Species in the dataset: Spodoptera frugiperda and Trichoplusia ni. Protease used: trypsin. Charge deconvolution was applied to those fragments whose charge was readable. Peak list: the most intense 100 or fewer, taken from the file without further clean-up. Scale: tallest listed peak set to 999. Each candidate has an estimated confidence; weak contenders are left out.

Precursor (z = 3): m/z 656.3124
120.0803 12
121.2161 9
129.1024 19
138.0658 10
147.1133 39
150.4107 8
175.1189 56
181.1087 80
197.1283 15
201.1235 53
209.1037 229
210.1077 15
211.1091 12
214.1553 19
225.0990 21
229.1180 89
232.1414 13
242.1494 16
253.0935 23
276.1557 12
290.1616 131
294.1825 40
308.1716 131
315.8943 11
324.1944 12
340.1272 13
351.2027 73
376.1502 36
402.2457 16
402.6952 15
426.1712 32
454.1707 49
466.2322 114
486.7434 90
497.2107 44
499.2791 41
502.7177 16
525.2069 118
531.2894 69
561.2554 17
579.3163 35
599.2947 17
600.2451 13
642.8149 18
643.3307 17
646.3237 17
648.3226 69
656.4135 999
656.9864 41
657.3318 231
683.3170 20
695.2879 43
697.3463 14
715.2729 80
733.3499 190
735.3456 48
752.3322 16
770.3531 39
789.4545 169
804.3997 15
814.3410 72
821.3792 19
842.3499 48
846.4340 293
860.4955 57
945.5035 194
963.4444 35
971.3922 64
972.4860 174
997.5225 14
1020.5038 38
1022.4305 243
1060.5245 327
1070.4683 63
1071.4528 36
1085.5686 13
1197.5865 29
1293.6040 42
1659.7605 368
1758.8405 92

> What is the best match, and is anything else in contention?
HAVPYDSHDVLSDENLR, 99%

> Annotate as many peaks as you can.
175.1189: y1; 402.2457: y3; 531.2894: y4; 646.3237: y5; 733.3499: y6; 846.4340: y7; 945.5035: y8; 1060.5245: y9; 1197.5865: y10; 599.2947: y10 2+; 642.8149: y11 2+; 1659.7605: y14; 1758.8405: y15; 209.1037: b2; 308.1716: b3; 683.3170: b6; 770.3531: b7; 1022.4305: b9; 561.2554: b10 2+; 821.3792: y14-H2O 2+; 290.1616: b3-H2O; 752.3322: b7-H2O; 502.7177: b9-H2O 2+; 181.1087: a2; 197.1283: VP internal; 201.1235: LS internal; 225.0990: SH internal; 253.0935: HD internal; 340.1272: DSH internal; 376.1502: PYD internal; 600.2451: PYDSH internal; 715.2729: PYDSHD internal; 210.1077: b2 isotope

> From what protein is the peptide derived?
Glutaredoxin-related protein 5, mitochondrial (LOC113495701, A0A7E5VQ14, Trichoplusia ni), residues 68 to 84; the same sequence is also encoded elsewhere (other genes: 1).